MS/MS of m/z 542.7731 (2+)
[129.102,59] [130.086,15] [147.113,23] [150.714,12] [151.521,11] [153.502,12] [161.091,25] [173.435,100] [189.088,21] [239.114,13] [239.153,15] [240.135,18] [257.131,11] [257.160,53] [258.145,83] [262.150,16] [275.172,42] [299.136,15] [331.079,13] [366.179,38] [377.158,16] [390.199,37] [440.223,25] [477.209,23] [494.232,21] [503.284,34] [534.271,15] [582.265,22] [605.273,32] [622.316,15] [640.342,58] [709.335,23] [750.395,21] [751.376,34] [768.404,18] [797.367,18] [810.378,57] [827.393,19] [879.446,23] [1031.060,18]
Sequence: TSQQHLDQK (99%)
Calculated mass: 1083.5309 Da
Intensity explained: 60%
Bond coverage: 7 of 8
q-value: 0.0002
Protein: Coiled-coil domain-containing protein 13 (Ccdc13, D3YV10)
Position in protein: 410-418
Peak assignments:
[129.102,59](y(1)-H2O) [130.086,15](y(1)-NH3) [147.113,23](y(1)) [150.714,12](unassigned) [151.521,11](unassigned) [153.502,12](unassigned) [161.091,25](a(2)) [173.435,100](unassigned) [189.088,21](b(2)) [239.114,13](unassigned) [239.153,15](unassigned) [240.135,18](unassigned) [257.131,11](unassigned) [257.160,53](y(2)-H2O) [258.145,83](y(2)-NH3) [262.150,16](unassigned) [275.172,42](y(2)) [299.136,15](b(3)-H2O) [331.079,13](unassigned) [366.179,38](int(HLD)) [377.158,16](unassigned) [390.199,37](y(3)) [440.223,25](y(7)-NH3 2+) [477.209,23](unassigned) [494.232,21](unassigned) [503.284,34](y(4)) [534.271,15](unassigned) [582.265,22](b(5)) [605.273,32](unassigned) [622.316,15](unassigned) [640.342,58](y(5)) [709.335,23](unassigned) [750.395,21](y(6)-H2O) [751.376,34](y(6)-NH3) [768.404,18](y(6)) [797.367,18](unassigned) [810.378,57](b(7)) [827.393,19](unassigned) [879.446,23](unassigned) [1031.060,18](unassigned)

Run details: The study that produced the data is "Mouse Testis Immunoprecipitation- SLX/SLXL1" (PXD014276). Sample origin: Mus musculus. Sample details: material: testis lysate; treatment: SLX/SLXL1 antibody immunoprecipitation. Digestion protease: trypsin. The method of fragmentation was HCD.